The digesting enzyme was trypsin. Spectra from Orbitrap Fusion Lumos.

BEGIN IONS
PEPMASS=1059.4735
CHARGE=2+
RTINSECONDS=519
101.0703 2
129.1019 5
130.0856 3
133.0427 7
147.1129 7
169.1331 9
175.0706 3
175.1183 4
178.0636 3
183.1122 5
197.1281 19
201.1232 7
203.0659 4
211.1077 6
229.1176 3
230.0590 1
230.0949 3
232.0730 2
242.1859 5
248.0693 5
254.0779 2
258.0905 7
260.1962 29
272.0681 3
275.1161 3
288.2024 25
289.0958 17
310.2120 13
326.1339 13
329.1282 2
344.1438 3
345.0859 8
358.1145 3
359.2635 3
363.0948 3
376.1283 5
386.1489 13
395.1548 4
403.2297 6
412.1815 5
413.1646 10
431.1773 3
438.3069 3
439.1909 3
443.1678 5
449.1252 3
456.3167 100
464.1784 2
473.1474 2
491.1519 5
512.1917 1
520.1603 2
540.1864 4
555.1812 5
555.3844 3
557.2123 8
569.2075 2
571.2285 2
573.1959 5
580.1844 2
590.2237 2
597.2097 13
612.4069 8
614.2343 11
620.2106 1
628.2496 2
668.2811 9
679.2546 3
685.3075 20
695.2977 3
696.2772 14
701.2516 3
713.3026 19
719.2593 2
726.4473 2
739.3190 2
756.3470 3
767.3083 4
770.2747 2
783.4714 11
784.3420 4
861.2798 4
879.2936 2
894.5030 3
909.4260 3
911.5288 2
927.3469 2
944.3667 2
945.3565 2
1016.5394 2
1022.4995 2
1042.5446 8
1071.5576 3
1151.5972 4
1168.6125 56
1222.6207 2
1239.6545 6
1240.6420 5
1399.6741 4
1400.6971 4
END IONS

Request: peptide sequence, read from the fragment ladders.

A neutral mass of 2116.932 Da follows from the precursor at m/z 1059.4735 with charge 2+.

The y ladder begins at 19.018 (water plus a proton) and is read from the C-terminus:
y1 147.1129: +128.0951 = K
y2 260.1962: +113.0833 = L/I
y3 359.2635: +99.0673 = V
y4 456.3167: +97.0532 = P
y5 555.3844: +99.0677 = V
y6 612.4069: +57.0225 = G
y7 726.4473: +114.0404 = N
y8 783.4714: +57.0241 = G
y9 911.5288: +128.0574 = Q
y10 1071.5576: +160.0288 = C(+57.02)
y11 1168.6125: +97.0549 = P
y12 1239.6545: +71.0420 = A
y13 1399.6741: +160.0196 = C(+57.02)
Step from the last y ion to MH+: 718.27 = an unread stretch

b series, read from the N-terminus, starting from a proton (1.007):
b2 229.1176: +228.1103 = a gap (could be D + L/I, or E + V, or M + P, in either order)
b3 344.1438: +115.0262 = D
b4 431.1773: +87.0335 = S
b6 719.2593: +288.0820 = a gap (could be C(+57.02) + Q, in either order)
b7 879.2936: +160.0343 = C(+57.02)

What the steps support is [228.1103 Da]DS[288.0820 Da]C(cam)APC(cam)QGNGVPVLK; they leave the rest open. L is written for L/I.

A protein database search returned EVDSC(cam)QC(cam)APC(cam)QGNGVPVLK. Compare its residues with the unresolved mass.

228.1103 = EV (calculated 228.111)
288.0820 = C(cam)Q (calculated 288.089)
Whole peptide: calculated 2116.934 Da, measured 2116.932.

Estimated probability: 99%
Peaks accounted for:
147.1129  y1
260.1962  y2
359.2635  y3
456.3167  y4
555.3844  y5
612.4069  y6
726.4473  y7
783.4714  y8
911.5288  y9
1071.5576  y10
1168.6125  y11
1239.6545  y12
1399.6741  y13
229.1176  b2
344.1438  b3
431.1773  b4
719.2593  b6
879.2936  b7
129.1019  y1-18
130.0856  y1-17
242.1859  y2-18
438.3069  y4-18
894.5030  y9-17
1222.6207  y12-17
211.1077  b2-18
326.1339  b3-18
413.1646  b4-18
573.1959  b5-18
701.2516  b6-18
861.2798  b7-18
201.1232  a2
169.1331  int. VP-28
175.0706  int. DS-28
197.1281  int. VP
203.0659  int. DS
230.0590  int. SC(cam)-18
230.0949  int. PC(cam)-28
232.0730  int. C(cam)A
248.0693  int. SC(cam)
258.0905  int. PC(cam)
289.0958  int. C(cam)Q
310.2120  int. PVL
329.1282  int. C(cam)AP
345.0859  int. DSC(cam)-18
358.1145  int. SC(cam)Q-18
363.0948  int. DSC(cam)
376.1283  int. SC(cam)Q
386.1489  int. PC(cam)Q
443.1678  int. PC(cam)QG
449.1252  int. C(cam)QC(cam)
491.1519  int. DSC(cam)Q
520.1603  int. C(cam)QC(cam)A
557.2123  int. PC(cam)QGN
614.2343  int. PC(cam)QGNG
101.0703  Imm-Q
133.0427  Imm-C(cam)